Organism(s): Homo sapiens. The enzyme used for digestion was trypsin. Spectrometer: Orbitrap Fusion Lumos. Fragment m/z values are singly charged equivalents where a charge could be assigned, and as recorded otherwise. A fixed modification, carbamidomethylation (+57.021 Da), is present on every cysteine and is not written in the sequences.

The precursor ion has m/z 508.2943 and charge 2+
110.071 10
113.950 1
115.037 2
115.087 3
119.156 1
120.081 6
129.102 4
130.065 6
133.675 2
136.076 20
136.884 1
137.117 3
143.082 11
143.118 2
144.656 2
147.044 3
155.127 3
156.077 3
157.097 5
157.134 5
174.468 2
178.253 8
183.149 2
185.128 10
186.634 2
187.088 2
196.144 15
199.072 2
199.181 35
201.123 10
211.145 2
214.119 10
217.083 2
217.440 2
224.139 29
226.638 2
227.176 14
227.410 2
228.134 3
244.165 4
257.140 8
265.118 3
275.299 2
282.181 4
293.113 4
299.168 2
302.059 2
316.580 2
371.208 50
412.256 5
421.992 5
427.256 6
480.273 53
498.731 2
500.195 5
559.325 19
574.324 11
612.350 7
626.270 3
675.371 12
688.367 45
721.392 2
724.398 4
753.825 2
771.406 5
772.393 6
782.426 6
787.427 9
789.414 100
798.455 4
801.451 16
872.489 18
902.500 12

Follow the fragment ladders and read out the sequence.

Since the precursor at m/z 508.2943 has charge 2+, its neutral mass is 1014.574 Da.

y series (read from the C-terminus; start 19.018, water plus a proton):
y1 185.128: +166.110 = R(+10.01)
y3 427.256: +242.128 = a gap, perhaps E + L/I, or K + N
y4 574.324: +147.068 = F
y5 675.371: +101.047 = T
y6 789.414: +114.043 = N
y7 902.500: +113.086 = L/I
Remainder from the last y ion to MH+: 113.08 = L/I

These steps get as far as LLNTF<242.128>R(+10.01), leaving the gaps open. L = Leu or Ile.

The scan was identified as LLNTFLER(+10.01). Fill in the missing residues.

Gap 242.128 -> LE (242.127)
Calculated mass 1014.574 Da; observed 1014.574 Da.

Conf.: almost certain, 99%
Peak annotations:
| m/z | ion |
|---|---|
| 120.081 | immonium F |
| 185.128 | y1 |
| 199.181 | a2 |
| 227.176 | b2 |
| 427.256 | y3 |
| 574.324 | y4 |
| 675.371 | y5 |
| 771.406 | y6-H2O |
| 772.393 | y6-NH3 |
| 789.414 | y6 |
| 902.500 | y7 |